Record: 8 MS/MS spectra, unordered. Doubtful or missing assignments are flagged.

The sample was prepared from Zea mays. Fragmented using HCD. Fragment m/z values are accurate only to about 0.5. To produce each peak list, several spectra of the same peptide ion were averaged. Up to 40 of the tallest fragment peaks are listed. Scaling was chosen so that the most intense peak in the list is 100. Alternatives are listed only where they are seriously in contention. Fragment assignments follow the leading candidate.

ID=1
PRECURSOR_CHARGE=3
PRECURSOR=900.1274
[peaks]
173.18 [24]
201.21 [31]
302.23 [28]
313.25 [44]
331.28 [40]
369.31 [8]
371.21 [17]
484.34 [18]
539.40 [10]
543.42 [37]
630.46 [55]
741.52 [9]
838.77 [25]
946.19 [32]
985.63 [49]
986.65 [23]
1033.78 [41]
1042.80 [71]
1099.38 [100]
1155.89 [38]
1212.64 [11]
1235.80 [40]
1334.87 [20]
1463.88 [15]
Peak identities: 331.28 is y3 +ALK, 543.42 is y5 +PD, 630.46 is y6 +S, 985.63 is y9 +LLE, 1235.80 is y11 +LH, 1334.87 is y12 +V, 1463.88 is y13 +E, 1042.80 is y18++, 1099.38 is y19++ +L, 1155.89 is y20++ +L, 201.21 is b2 +VT, 313.25 is y3-H2O, 741.52 is y7-H2O, 838.77 is y15-NH3++, 1033.78 is y18-H2O++, 371.21 is b4-H2O, 484.34 is b5-H2O, 173.18 is a2, 986.65 is y9 isotope
Potential peptides: {"VTGMLLEM[Oxidation]DQTEVLHLLESPDALK": 0.90}

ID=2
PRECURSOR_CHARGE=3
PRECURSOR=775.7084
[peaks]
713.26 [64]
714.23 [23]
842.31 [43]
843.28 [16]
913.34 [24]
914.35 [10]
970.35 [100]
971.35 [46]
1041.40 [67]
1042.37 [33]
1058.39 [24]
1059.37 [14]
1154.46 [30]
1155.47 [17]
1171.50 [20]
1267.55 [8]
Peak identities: 713.26 is y7, 842.31 is y8 +E, 913.34 is y9 +A, 970.35 is y10 +G, 1041.40 is y11 +A, 1154.46 is y12 +L, 1267.55 is y13 +I, 1058.39 is b9, 1171.50 is b10 +I, 714.23 is y7 isotope, 843.28 is y8 isotope, 914.35 is y9 isotope, 971.35 is y10 isotope, 1042.37 is y11 isotope, 1059.37 is b9 isotope, 1155.47 is y12 isotope
Potential peptides: {"YKNEGHDTIILAGAEYGSGSSR": 0.90}

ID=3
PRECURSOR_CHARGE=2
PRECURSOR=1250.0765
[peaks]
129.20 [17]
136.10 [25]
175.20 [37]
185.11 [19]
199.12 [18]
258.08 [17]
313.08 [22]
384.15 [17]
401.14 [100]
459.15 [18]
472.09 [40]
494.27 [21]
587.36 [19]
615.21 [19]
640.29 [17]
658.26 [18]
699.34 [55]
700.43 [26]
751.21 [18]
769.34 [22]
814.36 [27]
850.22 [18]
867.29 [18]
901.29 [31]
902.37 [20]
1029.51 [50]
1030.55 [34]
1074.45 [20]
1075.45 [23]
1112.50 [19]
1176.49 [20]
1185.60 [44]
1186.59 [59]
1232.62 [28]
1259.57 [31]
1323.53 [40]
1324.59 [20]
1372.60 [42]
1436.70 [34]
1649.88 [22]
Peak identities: 175.20 is y1 +R, 401.14 is y3 +PE, 472.09 is y4 +A, 699.34 is y7 +GGL, 814.36 is y8 +D, 901.29 is y9 +S, 1029.51 is y10 +Q, 1323.53 is y12 +FM[Oxidation], 1436.70 is y13 +L, 1649.88 is y15 +NV, 1075.45 is y20++, 494.27 is b5, 751.21 is b7 +EQ, 850.22 is b8 +V, 384.15 is y3-NH3, 1176.49 is y11 or b11, 700.43 is y7 isotope, 902.37 is y9 isotope, 1030.55 is y10 isotope, 1324.59 is y12 isotope
Potential peptides: {"YEGGSEQVNVLFM[Oxidation]QSDGGLAPER": 0.99}

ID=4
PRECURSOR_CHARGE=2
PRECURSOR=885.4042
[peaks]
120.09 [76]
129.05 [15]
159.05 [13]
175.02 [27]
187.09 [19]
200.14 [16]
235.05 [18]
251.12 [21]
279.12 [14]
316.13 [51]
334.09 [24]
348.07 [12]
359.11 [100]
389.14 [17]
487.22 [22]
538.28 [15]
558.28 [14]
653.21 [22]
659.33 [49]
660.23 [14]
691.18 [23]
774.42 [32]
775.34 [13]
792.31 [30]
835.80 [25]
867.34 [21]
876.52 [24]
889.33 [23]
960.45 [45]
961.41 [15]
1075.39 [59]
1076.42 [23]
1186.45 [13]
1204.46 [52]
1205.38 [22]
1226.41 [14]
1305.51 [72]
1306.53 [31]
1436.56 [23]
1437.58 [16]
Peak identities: 175.02 is y1 +R, 359.11 is y3 +PS, 487.22 is y4 +K, 558.28 is y5 +A, 659.33 is y6 +T, 774.42 is y7 +D, 889.33 is y8 +D, 960.45 is y9 +A, 1075.39 is y10 +D, 1204.46 is y11 +E, 1305.51 is y12 +T, 653.21 is y12++, 1436.56 is y13 +M, 835.80 is y15++ +SF, 187.09 is b2 +VS, 334.09 is b3 +F, 1186.45 is y11-H2O, 316.13 is b3-H2O, 159.05 is a2, 538.28 is y10++ or a5, 792.31 is b7-H2O or y14++, 876.52 is precursor-H2O++, 120.09 is imm(F), 660.23 is y6 isotope, 775.34 is y7 isotope, 961.41 is y9 isotope, 1076.42 is y10 isotope, 1205.38 is y11 isotope, 1306.53 is y12 isotope, 1437.58 is y13 isotope
Potential peptides: {"VSFMTEDADDTAKPSR": 0.99}

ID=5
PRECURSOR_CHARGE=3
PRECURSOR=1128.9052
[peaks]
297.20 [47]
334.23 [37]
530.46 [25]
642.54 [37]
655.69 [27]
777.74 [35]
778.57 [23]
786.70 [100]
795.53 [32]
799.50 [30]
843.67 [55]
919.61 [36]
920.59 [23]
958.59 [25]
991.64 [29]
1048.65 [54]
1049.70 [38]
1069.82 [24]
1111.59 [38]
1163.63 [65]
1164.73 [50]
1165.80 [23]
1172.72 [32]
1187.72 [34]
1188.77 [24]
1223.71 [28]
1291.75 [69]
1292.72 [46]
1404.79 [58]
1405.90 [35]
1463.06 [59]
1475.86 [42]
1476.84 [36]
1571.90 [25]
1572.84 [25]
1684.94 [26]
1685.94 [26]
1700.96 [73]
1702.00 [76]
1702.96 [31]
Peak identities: 642.54 is y6, 919.61 is y8 +YN, 1048.65 is y9 +E, 1163.63 is y10 +D, 1291.75 is y11 +Q, 1404.79 is y12 +L, 1475.86 is y13 +A, 1700.96 is y15 +PQ, 334.23 is b3 +YGI, 795.53 is b7, 1172.72 is b10 +TIY, 655.69 is b11++ +H, 1571.90 is b13 +FD, 786.70 is b13++, 1684.94 is b14 +L, 1111.59 is b19++, 920.59 is y8 isotope, 1049.70 is y9 isotope, 1164.73 is y10 isotope, 1292.72 is y11 isotope, 1405.90 is y12 isotope, 1476.84 is y13 isotope, 1572.84 is b13 isotope, 1685.94 is b14 isotope, 1702.00 is y15 isotope
Potential peptides: {"YGIQPHVTIYHFDLPQALQDEYNGLLSPR": 0.99}

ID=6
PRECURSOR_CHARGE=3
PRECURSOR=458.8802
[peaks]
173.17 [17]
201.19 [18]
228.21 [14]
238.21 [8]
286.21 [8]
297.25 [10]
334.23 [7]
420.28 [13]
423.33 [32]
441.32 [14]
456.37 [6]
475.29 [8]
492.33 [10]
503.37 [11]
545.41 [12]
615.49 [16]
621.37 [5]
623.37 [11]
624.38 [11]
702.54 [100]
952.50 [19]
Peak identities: 952.50 is y8, 545.41 is y9++ +H, 286.21 is b2 +WV, 423.33 is b3 +H, 492.33 is b4-H2O, 623.37 is b5-H2O
Potential peptides: {"WVHSMEWSGQK": 0.60}

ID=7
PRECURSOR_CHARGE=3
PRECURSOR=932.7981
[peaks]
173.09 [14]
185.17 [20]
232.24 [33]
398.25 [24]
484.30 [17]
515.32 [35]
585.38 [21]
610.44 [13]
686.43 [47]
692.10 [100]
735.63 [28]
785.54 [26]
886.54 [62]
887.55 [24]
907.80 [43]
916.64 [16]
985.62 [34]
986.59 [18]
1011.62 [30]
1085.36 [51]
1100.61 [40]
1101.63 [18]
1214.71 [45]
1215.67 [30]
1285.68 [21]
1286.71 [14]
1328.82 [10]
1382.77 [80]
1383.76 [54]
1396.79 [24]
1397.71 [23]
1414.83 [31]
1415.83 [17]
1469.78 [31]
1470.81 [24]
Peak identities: 232.24 is y2 +GR, 484.30 is y4 +HD, 585.38 is y5 +T, 686.43 is y6 +T, 785.54 is y7 +V, 886.54 is y8 +T, 985.62 is y9 +V, 1100.61 is y10 +D, 1285.68 is y12 +GQ, 1382.77 is y13 +P, 692.10 is y13++, 1469.78 is y14 +S, 735.63 is y14++, 1085.36 is y21++, 515.32 is b4, 1214.71 is b11, 1414.83 is b13 +LS, 610.44 is b5-H2O, 1396.79 is b13-H2O, 887.55 is y8 isotope, 986.59 is y9 isotope, 1101.63 is y10 isotope, 1215.67 is b11 isotope, 1286.71 is y12 isotope, 1383.76 is y13 isotope, 1397.71 is b13-H2O isotope, 1415.83 is b13 isotope, 1470.81 is y14 isotope
Potential peptides: {"YTIHLPTSTAELSPGQDVTVTTHDGR": 0.99}

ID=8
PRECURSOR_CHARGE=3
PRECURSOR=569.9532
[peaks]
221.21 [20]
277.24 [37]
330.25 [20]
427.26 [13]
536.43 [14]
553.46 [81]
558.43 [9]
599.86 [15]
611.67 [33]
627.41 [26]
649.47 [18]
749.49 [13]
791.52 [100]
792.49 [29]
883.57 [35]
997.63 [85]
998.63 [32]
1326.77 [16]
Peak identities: 553.46 is y4, 277.24 is y4++, 997.63 is y8, 1326.77 is y12, 536.43 is y4-NH3, 611.67 is y11-H2O++, 998.63 is y8 isotope
Potential peptides: {"YAFSGGQDSIELHRK": 0.60}